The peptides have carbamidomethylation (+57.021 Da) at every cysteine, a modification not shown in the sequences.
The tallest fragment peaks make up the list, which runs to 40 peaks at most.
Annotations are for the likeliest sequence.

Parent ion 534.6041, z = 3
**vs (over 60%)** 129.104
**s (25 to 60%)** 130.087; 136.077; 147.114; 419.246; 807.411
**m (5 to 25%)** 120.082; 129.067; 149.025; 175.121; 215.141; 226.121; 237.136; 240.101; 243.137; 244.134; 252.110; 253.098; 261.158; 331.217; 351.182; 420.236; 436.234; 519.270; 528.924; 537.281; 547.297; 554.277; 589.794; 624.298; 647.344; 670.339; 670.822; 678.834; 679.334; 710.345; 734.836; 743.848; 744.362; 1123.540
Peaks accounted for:
129.104  y1-H2O
130.087  y1-NH3
136.077  imm(Y)
147.114  y1
244.134  y2-NH3
252.110  b2
261.158  y2
351.182  b3
528.924  prec-NH3+++
554.277  b9++
589.794  b10++
624.298  y5
1123.540  y9
Proposed sequence: HNVKPECLEAYNK
Confidence: very strong
Elemental formula: C69H108N20O22S | Theoretical neutral mass: 1600.7668 Da | Explained intensity: 43% | Protein: Protein NipSnap homolog 2 (NIPSNAP2, O75323) | Residues: 79-91 | Neutral mass: 1600.790 Da | Cleavage: one end was not made by the enzyme | Residues the ladder does not order: H1-N2, P5-L8

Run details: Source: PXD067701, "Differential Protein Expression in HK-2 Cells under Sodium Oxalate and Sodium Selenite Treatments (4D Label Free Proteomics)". The origin of the sample is Homo sapiens. Experimental condition: strain: HK-2; material: cells; treatment: sodium oxalate. Proteins were subjected to digestion with trypsin. Measured on Q Exactive (HCD).